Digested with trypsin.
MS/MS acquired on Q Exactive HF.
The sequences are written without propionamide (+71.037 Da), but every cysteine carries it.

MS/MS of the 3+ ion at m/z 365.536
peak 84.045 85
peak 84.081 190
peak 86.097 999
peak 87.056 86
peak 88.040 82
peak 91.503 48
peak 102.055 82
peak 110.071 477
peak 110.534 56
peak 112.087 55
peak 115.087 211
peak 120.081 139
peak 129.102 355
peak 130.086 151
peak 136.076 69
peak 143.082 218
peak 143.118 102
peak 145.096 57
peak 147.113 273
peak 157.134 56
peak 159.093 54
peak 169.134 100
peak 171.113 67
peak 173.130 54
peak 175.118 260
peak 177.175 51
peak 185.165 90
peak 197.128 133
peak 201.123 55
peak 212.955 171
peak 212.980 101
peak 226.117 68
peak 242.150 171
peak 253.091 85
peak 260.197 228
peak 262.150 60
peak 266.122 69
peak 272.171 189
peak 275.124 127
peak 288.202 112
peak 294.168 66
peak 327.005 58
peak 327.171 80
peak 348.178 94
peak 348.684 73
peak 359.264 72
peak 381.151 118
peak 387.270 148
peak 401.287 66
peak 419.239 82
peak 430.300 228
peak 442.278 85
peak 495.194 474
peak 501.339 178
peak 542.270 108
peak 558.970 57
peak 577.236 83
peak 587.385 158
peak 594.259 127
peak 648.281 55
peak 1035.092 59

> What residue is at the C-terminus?
K = lysine.

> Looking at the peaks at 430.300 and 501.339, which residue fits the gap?
Gap: 71.039 | Match: alanine (A) | Residue mass: 71.037

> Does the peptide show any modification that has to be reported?
None to report.

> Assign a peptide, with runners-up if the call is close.
1. HGGENVAAVLK (prob. 99%)

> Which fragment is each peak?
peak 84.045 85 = immonium E-H2O
peak 84.081 190 = immonium K-NH3
peak 86.097 999 = immonium L/I
peak 87.056 86 = immonium N
peak 88.040 82 = unassigned
peak 91.503 48 = unassigned
peak 102.055 82 = immonium E
peak 110.071 477 = immonium H
peak 110.534 56 = unassigned
peak 112.087 55 = unassigned
peak 115.087 211 = int. AA-CO
peak 120.081 139 = unassigned
peak 129.102 355 = y1-H2O
peak 130.086 151 = y1-NH3
peak 136.076 69 = unassigned
peak 143.082 218 = int. AA
peak 143.118 102 = int. VA-CO
peak 145.096 57 = unassigned
peak 147.113 273 = y1
peak 157.134 56 = unassigned
peak 159.093 54 = unassigned
peak 169.134 100 = unassigned
peak 171.113 67 = int. VA
peak 173.130 54 = unassigned
peak 175.118 260 = unassigned
peak 177.175 51 = unassigned
peak 185.165 90 = unassigned
peak 197.128 133 = unassigned
peak 201.123 55 = unassigned
peak 212.955 171 = unassigned
peak 212.980 101 = unassigned
peak 226.117 68 = unassigned
peak 242.150 171 = int. VAA
peak 253.091 85 = unassigned
peak 260.197 228 = y2
peak 262.150 60 = unassigned
peak 266.122 69 = unassigned
peak 272.171 189 = unassigned
peak 275.124 127 = unassigned
peak 288.202 112 = unassigned
peak 294.168 66 = unassigned
peak 327.005 58 = unassigned
peak 327.171 80 = unassigned
peak 348.178 94 = unassigned
peak 348.684 73 = unassigned
peak 359.264 72 = y3
peak 381.151 118 = b4
peak 387.270 148 = unassigned
peak 401.287 66 = unassigned
peak 419.239 82 = unassigned
peak 430.300 228 = y4
peak 442.278 85 = unassigned
peak 495.194 474 = b5
peak 501.339 178 = y5
peak 542.270 108 = unassigned
peak 558.970 57 = unassigned
peak 577.236 83 = b6-NH3
peak 587.385 158 = unassigned
peak 594.259 127 = b6
peak 648.281 55 = unassigned
peak 1035.092 59 = unassigned

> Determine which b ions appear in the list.
b4, b5 and b6.

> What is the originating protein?
2-hydroxyacyl-CoA lyase 2 (ILVBL, A6QQT9), residues 53 to 63.

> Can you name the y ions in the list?
y1, y2, y3, y4 and y5.

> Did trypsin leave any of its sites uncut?
It has none.